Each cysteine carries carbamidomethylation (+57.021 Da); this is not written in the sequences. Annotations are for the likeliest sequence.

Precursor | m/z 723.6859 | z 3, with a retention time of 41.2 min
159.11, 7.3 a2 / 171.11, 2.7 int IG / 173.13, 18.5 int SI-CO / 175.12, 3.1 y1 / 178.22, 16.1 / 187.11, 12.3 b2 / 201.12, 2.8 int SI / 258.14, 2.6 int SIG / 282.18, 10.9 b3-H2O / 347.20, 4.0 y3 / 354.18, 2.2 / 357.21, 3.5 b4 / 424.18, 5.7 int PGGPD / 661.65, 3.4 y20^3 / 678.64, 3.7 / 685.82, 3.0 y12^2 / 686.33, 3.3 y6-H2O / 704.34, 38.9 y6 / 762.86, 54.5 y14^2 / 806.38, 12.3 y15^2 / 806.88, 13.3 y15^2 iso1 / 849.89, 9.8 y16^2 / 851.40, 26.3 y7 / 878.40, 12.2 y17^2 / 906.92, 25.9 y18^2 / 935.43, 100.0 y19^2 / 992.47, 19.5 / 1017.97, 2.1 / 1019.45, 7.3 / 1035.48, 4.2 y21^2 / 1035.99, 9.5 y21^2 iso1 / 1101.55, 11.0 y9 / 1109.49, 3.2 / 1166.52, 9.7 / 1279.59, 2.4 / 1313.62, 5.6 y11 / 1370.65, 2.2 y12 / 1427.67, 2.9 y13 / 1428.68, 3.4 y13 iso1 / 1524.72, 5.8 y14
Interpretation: VSIGGGSSPGGPDHLFPMETAR
P(correct): 0.99
Mods: none
Theoretical neutral mass: 2168.0321 Da
Share of listed intensity explained: 86%
Backbone bonds with an ion: 16 of 21
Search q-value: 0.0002

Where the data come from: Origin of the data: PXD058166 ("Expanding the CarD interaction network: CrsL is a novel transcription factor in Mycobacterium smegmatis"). The sample originates from Mycolicibacterium smegmatis. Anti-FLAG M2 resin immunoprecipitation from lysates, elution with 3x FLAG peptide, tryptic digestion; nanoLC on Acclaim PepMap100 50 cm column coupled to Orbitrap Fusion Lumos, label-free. The sample: material: cells; genotype: wild type (untagged); time: stationary phase (24 h); medium: Middlebrook 7H9 with 0.2% glycerol and 0.05% Tween 80; extract: anti-FLAG immunoprecipitation eluate. Proteins were cut into peptides with trypsin. Precursors were fragmented using HCD; instrument: Orbitrap Fusion Lumos.